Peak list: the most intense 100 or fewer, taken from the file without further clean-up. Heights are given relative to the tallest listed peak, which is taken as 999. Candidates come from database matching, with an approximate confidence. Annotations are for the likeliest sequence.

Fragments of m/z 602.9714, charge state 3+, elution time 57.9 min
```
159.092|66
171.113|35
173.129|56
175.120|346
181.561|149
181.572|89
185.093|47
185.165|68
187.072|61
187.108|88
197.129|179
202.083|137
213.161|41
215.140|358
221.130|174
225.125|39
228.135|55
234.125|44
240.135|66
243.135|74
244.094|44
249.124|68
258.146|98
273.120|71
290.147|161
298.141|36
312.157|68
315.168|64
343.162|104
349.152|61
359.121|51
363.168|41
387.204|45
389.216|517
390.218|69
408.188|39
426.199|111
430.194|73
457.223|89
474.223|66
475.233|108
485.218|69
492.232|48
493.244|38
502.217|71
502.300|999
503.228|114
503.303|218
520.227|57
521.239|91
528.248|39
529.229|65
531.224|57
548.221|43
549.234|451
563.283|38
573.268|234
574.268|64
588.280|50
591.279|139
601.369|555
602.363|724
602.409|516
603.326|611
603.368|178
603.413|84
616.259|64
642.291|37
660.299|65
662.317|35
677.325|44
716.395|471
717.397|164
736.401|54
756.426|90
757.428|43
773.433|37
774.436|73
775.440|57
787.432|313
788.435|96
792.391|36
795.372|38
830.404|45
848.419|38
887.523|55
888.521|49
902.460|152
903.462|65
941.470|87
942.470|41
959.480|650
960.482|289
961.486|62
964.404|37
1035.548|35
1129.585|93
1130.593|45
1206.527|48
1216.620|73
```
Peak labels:
ion	m/z
y1	175.120
y2	290.147
y3	389.216
y4	502.300
y5	601.369
y6	716.395
y7	787.432
y8	902.460
y9	959.480
y10	1129.585
y11	1216.620
b2	243.135
b5	591.279
b7	848.419
b11	1206.527
y2-NH3	273.120
y9-H2O	941.470
b2-H2O	225.125
b3-H2O	312.157
b4-H2O	426.199
b5-H2O	573.268
b6-H2O	660.299
b7-H2O	830.404
a2	215.140
a5	563.283
internal-VL-CO	185.165
internal-DA	187.072
internal-SN	202.083
internal-VL	213.161
internal-K(+42.01)G	228.135
internal-SK(+42.01)-H2O	240.135
internal-GDA	244.094
internal-SK(+42.01)	258.146
internal-ISN	315.168
internal-K(+42.01)GD	343.162
internal-SNF	349.152
internal-GDAD	359.121
internal-SK(+42.01)GD	430.194
y3+i	390.218
y4+i	503.303
b5-H2O+i	574.268
y6+i	717.397
y7+i	788.435
y8+i	903.462
y9-H2O+i	942.470
y9+i	960.482
y9+2i	961.486
y10+i	1130.593
Rank 1: EISNFSK(+42.01)GDADVLVDR (prob. 99%)
PTMs: acetylation on K7 | Formula: C77H123N21O29 | Monoisotopic mass: 1805.8796 Da | Error: +7.1 ppm | Explained intensity: 59% | Bond coverage: 12 of 15 | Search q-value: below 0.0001 | From protein: Signal recognition particle subunit SRP72 (SRP72, P38688) | Protein positions: 487-502 | Protein's organism: Saccharomyces cerevisiae | Neutral mass: 1805.892 Da

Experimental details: The specimen is from Saccharomyces cerevisiae. The sample: material: cells; medium: medium lacking leucine and uracil. Proteins were proteolysed with trypsin. Instrument = Orbitrap Eclipse; fragmentation = HCD.